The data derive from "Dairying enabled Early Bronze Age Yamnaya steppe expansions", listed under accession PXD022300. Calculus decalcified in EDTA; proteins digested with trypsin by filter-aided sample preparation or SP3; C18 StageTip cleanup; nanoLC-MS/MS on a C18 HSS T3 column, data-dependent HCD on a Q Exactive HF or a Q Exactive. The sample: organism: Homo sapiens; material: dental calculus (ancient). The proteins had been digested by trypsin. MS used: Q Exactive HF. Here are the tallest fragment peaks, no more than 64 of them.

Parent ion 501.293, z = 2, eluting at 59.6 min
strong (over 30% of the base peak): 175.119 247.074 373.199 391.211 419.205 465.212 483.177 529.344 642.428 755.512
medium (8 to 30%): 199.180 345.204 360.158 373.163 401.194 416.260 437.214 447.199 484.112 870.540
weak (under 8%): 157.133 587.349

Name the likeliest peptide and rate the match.
MDIILLQR (confident, 99%)

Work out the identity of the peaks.
y1 = 175.12, b2 = 247.07, b3 = 360.16, y3 = 416.26, y4 = 529.34, y5 = 642.43, y6 = 755.51, y7 = 870.54

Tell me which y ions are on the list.
y1, y3, y4, y5, y6 and y7.

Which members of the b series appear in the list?
b2 and b3.